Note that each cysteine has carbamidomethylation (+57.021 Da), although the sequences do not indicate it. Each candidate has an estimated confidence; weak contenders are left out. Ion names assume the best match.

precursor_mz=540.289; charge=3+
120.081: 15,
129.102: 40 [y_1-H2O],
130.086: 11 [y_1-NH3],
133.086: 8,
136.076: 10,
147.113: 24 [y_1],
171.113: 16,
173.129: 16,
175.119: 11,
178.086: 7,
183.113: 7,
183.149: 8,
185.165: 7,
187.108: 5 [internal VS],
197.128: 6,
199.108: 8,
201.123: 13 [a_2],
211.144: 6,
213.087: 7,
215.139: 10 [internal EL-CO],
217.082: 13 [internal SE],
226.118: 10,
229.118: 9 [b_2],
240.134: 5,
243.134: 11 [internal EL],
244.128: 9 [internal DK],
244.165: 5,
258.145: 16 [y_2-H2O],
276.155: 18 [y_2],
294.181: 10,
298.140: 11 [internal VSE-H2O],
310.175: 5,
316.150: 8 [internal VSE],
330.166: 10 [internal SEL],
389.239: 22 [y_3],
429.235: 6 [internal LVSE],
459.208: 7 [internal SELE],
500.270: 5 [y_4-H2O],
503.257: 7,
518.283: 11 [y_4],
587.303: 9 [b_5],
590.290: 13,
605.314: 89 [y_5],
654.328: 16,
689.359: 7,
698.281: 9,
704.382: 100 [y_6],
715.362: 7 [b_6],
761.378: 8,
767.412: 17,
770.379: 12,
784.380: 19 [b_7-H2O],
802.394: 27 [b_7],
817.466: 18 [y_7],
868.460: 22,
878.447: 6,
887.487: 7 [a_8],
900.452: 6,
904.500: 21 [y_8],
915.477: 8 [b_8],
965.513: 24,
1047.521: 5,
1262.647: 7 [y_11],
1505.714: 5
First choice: LDKTEQSLVSELEK [high, 99%]
Modifications: none | Formula: C69H119N17O27 | Theoretical neutral mass: 1617.8461 Da | Intensity explained: 64% | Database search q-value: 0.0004 | Observed mass: 1617.845 Da

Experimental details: The study covers Homo sapiens and Mus musculus. Experimental condition: strain: C2 myotubes; material: myotube lysate pull-down eluate (gel band). Enzymatic digestion was performed using trypsin. Measured on Q Exactive. Processing: isotope clusters collapsed and converted to charge 1; other peaks left as measured.